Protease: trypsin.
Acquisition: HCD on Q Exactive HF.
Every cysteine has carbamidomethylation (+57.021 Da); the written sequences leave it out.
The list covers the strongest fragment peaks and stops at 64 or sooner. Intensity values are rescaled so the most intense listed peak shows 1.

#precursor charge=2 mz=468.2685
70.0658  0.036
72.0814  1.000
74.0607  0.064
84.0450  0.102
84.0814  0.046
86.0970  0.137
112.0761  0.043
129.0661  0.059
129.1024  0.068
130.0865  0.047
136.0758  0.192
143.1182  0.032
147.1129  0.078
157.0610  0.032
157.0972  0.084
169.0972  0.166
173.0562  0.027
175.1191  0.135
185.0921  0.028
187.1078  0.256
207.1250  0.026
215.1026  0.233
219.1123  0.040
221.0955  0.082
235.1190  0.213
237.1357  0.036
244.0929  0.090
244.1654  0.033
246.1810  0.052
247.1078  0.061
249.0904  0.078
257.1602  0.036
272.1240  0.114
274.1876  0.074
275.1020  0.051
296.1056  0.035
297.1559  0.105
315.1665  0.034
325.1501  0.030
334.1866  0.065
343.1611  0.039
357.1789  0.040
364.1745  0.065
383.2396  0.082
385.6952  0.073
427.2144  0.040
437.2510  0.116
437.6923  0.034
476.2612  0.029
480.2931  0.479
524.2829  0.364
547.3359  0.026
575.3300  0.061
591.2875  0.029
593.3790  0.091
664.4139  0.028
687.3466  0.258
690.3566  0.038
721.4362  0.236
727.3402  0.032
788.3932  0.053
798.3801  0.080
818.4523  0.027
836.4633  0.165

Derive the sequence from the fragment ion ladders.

The 2+ precursor ion, m/z 468.2685, has neutral mass 934.522 Da.

The y series is read from the C-terminus and starts from water plus a proton (19.018):
y1 147.1129: +128.0951 = K
y2 246.1810: +99.0681 = V
y3 383.2396: +137.0586 = H
y4 480.2931: +97.0535 = P
y5 593.3790: +113.0859 = L/I
y6 664.4139: +71.0349 = A
y7 721.4362: +57.0223 = G
y8 836.4633: +115.0271 = D
From the last y ion up to MH+: 99.07 = V

From the N-terminus, the b series, with one proton (1.007) as its origin:
b2 215.1026: +214.0953 = a gap consistent with D + V
b3 272.1240: +57.0214 = G
b4 343.1611: +71.0371 = A
b ion 690.3566: +347.1955 = an unread stretch
Last b ion to whole peptide (MH+, less water): 227.16 = a gap consistent with K + V

Spectrum assigned to VDGALPHVK (calc. 934.524 Da). The ladders do not distinguish L from I.

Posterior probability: 99%
Peak identities: 147.11 y1, 246.18 y2, 383.24 y3, 480.29 y4, 593.38 y5, 664.41 y6, 721.44 y7, 836.46 y8, 215.10 b2, 272.12 b3, 343.16 b4, 690.36 b7, 129.10 y1-H2O, 130.09 y1-NH3, 818.45 y8-H2O, 325.15 b4-H2O, 187.11 a2, 315.17 a4, 129.07 int. GA, 173.06 int. DG, 207.13 int. PH-CO, 235.12 int. PH, 237.14 int. HV, 244.09 int. DGA, 334.19 int. PHV, 357.18 int. DGAL, 70.07 immonium P, 72.08 immonium V, 84.08 immonium K-NH3, 86.10 immonium L/I